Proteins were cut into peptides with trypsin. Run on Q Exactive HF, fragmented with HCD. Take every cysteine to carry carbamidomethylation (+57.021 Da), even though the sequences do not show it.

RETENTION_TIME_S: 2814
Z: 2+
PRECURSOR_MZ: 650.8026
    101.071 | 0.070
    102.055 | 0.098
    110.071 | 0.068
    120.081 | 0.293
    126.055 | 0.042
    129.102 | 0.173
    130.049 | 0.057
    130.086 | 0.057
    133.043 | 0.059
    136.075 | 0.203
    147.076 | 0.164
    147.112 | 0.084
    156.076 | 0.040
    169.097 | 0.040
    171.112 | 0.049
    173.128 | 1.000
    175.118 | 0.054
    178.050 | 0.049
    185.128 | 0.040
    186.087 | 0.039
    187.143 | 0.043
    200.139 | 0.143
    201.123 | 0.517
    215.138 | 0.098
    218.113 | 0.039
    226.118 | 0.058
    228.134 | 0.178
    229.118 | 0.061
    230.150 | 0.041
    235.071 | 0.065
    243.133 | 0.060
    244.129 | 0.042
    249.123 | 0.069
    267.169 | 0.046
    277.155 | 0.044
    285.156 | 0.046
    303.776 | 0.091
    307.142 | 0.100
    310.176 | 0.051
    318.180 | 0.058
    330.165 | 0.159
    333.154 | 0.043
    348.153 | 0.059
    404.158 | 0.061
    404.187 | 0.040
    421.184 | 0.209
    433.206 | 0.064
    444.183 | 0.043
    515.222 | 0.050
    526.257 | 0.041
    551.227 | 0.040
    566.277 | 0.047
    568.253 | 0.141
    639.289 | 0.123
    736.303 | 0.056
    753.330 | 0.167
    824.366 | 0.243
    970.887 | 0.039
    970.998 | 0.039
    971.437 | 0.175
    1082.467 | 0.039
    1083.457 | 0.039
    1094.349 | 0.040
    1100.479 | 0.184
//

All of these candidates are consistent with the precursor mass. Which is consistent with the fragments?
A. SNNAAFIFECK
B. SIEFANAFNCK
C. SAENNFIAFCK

B fits best.

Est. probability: 99%
Ions assigned: 147.112 y1; 307.142 y2; 421.184 y3; 568.253 y4; 639.289 y5; 753.330 y6; 824.366 y7; 971.437 y8; 1100.479 y9; 201.123 b2; 330.165 b3; 129.102 y1-H2O; 130.086 y1-NH3; 404.158 y3-NH3; 551.227 y4-NH3; 736.303 y6-NH3; 1082.467 y9-H2O; 1083.457 y9-NH3; 173.128 a2; 186.087 AN internal; 215.138 IE-CO internal; 243.133 IE internal; 333.154 FAN internal; 348.153 EFA internal; 102.055 imm. E; 120.081 imm. F; 133.043 imm. C(cam)